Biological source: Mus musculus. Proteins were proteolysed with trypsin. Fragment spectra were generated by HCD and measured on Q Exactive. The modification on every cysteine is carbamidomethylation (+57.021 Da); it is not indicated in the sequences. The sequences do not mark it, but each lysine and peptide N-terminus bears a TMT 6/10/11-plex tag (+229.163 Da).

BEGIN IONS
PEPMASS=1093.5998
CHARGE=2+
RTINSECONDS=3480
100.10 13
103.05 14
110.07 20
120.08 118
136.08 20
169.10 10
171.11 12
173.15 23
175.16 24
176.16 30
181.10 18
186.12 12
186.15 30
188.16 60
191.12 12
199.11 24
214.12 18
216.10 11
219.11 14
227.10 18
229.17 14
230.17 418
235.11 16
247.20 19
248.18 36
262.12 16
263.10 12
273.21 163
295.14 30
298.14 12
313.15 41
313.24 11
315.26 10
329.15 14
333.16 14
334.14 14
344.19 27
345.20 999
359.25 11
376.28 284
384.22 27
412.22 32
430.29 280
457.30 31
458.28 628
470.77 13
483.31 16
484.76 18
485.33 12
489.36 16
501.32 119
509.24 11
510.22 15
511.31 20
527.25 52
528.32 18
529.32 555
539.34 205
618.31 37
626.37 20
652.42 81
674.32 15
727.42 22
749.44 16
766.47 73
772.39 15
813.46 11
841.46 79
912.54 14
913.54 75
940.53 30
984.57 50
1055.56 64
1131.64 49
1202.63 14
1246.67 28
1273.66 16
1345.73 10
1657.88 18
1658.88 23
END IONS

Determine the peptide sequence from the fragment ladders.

Precursor neutral mass is 2185.185 Da (m/z 1093.5998, charge state 2+).

From the C-terminus, the y series, with water plus one proton (19.018) as its origin:
y1 376.28: +357.26 = K(+229.16)
y2 539.34: +163.06 = Y
y3 652.42: +113.08 = L/I
y4 766.47: +114.05 = N
y5 913.54: +147.07 = F
y6 984.57: +71.03 = A
y7 1131.64: +147.07 = F
y8 1246.67: +115.03 = D
y9 1345.73: +99.06 = V
y(n) 1657.88: +312.15 = a stretch that the mass alone does not identify
Spacing between the final y ion and MH+: 528.31 = a mass that would fit L/I + W, after taking off the terminal +229.16

b ladder from the N-terminus, baseline proton = 1.007:
b1 345.20: +344.19 = D with the terminal +229.16
b2 458.28: +113.08 = L/I
b3 529.32: +71.04 = A
b4 626.37: +97.05 = P
b5 727.42: +101.05 = T
b6 841.46: +114.04 = N
b7 940.53: +99.07 = V
b8 1055.56: +115.03 = D
b9 1202.63: +147.07 = F
b10 1273.66: +71.03 = A

The sequence assigned to this spectrum is DLAPTNVDFAFNLYK, and its computed mass is 2185.183 Da. Caveat: nothing in these steps tells L from I.

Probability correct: 99%
Fragment ions:
- 120.08: imm F
- 136.08: imm Y
- 169.10: int(AP)
- 171.11: int(PT-CO)
- 181.10: int(PT-H2O)
- 186.12: int(NV-CO)
- 191.12: int(FA-CO)
- 199.11: int(PT)
- 214.12: int(NV)
- 216.10: int(TN)
- 219.11: int(FA)
- 230.17: whole tag
- 235.11: int(DF-CO)
- 262.12: int(FN)
- 263.10: int(DF)
- 295.14: int(PTN-H2O)
- 313.15: int(PTN)
- 329.15: int(NVD)
- 333.16: int(AFN)
- 334.14: int(DFA)
- 345.20: b1
- 359.25: y1-NH3
- 376.28: y1
- 412.22: int(PTNV)
- 430.29: a2
- 458.28: b2
- 501.32: a3
- 511.31: b3-H2O
- 527.25: int(PTNVD)
- 529.32: b3
- 539.34: y2
- 626.37: b4
- 652.42: y3
- 674.32: int(PTNVDF)
- 727.42: b5
- 749.44: y4-NH3
- 766.47: y4
- 813.46: a6
- 841.46: b6
- 912.54: a7
- 913.54: y5
- 940.53: b7
- 984.57: y6
- 1055.56: b8
- 1131.64: y7
- 1202.63: b9
- 1246.67: y8
- 1273.66: b10
- 1345.73: y9
- 1657.88: y12
- 1658.88: y12 M+1